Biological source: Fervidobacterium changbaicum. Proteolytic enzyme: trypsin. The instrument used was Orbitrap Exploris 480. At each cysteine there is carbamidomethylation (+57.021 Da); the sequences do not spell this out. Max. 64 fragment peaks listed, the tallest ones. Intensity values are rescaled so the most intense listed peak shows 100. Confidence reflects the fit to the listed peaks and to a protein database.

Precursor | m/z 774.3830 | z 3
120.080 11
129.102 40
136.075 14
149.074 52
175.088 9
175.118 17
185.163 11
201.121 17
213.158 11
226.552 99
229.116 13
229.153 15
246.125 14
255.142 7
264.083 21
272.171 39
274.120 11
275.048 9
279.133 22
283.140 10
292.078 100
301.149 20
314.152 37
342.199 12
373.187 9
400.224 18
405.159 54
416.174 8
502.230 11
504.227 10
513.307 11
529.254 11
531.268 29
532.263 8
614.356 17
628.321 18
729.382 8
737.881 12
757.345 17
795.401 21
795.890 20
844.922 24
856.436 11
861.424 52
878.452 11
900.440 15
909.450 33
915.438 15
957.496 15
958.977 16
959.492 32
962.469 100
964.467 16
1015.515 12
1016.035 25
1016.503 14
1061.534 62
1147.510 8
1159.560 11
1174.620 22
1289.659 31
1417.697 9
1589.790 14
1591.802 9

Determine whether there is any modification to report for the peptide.
No, there is none to report.

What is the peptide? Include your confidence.
MCLVEVDGKDIVTSCTLQPR 0.99

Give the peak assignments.
175.118,y1
185.163,int LV-CO
201.121,int VT
213.158,int LV
229.116,int VE
246.125,int CL-CO
255.142,y2-NH3
264.083,a2
272.171,y2
274.120,int CL
292.078,b2
301.149,int DGK
342.199,int LVE
373.187,int CLV
400.224,y3
405.159,b3
416.174,int DGKD
502.230,int CLVE
504.227,b4
513.307,y4
531.268,y9(2+)
614.356,y5
729.382,y13-NH3(2+)
737.881,y13(2+)
795.401,y14(2+)
844.922,y15(2+)
861.424,y7
900.440,y16-H2O(2+)
909.450,y16(2+)
958.977,y17(2+)
962.469,y8
1015.515,y18(2+)
1061.534,y9
1147.510,b10
1174.620,y10
1289.659,y11
1589.790,y14

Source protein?
4Fe-4S dicluster domain-containing protein (CBS1_01710, A0ABX5QQC3), residues 47 to 66.

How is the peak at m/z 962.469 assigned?
m/z 962.469, ion y8, the last 8 residues (TSCTLQPR), charge 1+.

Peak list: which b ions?
b2, b3, b4 and b10.

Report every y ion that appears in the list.
y1, y2, y3, y4, y5, y7, y8, y9, y10, y11, y13, y14, y15, y16, y17 and y18.